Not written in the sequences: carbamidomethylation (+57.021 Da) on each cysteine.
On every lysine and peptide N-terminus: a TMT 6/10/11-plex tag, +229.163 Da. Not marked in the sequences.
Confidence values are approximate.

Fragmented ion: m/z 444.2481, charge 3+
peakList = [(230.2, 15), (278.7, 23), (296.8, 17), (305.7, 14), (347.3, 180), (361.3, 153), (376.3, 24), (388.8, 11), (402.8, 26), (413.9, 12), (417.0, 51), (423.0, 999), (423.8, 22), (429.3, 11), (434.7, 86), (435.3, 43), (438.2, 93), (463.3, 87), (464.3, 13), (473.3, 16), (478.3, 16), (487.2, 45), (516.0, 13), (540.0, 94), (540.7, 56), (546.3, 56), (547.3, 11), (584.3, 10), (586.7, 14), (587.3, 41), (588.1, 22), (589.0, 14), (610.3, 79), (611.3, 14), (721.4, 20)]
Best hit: AWPHM(+15.99)SK
Confidence in the match: very high
Mods: oxidation on M5
Chemical formula: C55[13C]8H97N13[15N]2O14S
Monoisotopic mass: 1329.7269 Da
Bond coverage: 4 of 6
Taxon: Rattus norvegicus
Neutral mass: 1329.722 Da
Residues the ladder does not order: A1-W2, P3-H4
Annotation:
361.3 → b4(2+)
376.3 → y1
423.0 → y5(2+)
434.7 → b5(2+)
438.2 → parent-H2O(3+)
463.3 → y2
464.3 → y2 iso1
487.2 → b2
610.3 → y3
611.3 → y3 iso1
721.4 → b4

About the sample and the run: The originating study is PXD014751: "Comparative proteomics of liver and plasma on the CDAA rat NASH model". Derived from Rattus norvegicus. The sample: strain: Han Wistar (RjHan:WI); time: 12 weeks on diet; diet: CDAA and CSAA animals mixed in one TMT plex. Protein digestion was performed with trypsin. MS/MS on Orbitrap Fusion Lumos, fragmentation by CID. Fragment tolerance: 0.5 m/z.